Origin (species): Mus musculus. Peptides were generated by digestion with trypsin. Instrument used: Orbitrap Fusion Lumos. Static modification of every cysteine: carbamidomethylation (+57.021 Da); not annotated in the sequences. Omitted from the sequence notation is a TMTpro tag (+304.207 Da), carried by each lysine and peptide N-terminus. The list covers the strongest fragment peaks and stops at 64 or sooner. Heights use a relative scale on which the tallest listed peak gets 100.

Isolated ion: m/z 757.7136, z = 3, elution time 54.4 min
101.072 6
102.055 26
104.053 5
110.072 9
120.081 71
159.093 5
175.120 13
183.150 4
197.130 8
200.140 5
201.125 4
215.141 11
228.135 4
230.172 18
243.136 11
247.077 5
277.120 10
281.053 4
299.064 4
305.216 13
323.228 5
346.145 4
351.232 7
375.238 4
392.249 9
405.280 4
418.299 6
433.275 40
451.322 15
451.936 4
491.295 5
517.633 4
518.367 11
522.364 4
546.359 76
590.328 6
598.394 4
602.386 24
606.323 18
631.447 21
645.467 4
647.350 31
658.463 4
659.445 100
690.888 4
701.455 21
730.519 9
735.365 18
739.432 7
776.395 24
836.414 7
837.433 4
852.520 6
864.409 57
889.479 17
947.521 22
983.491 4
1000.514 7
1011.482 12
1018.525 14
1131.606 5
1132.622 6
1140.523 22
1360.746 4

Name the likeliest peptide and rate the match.
WDEEFEIELEGSQSLR [99%]

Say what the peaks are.
175.120 [y1] | 375.238 [y3] | 590.328 [y5] | 647.350 [y6] | 776.395 [y7] | 889.479 [y8] | 1018.525 [y9] | 1131.606 [y10] | 491.295 [b1] | 606.323 [b2] | 735.365 [b3] | 864.409 [b4] | 1011.482 [b5] | 1140.523 [b6] | 1000.514 [y9-H2O] | 836.414 [a4] | 983.491 [a5] | 101.072 [Imm-Q] | 102.055 [Imm-E] | 120.081 [Imm-F] | 159.093 [Imm-W] | 305.216 [intact tag]

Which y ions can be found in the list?
y1, y3, y5, y6, y7, y8, y9 and y10.

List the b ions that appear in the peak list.
b1, b2, b3, b4, b5 and b6.

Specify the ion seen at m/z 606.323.
The m/z 606.323 peak is b2, meaning the first 2 residues (WD), charge 1+.

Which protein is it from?
Active breakpoint cluster region-related protein (Abr, Q5SSL4), residues 551 to 566.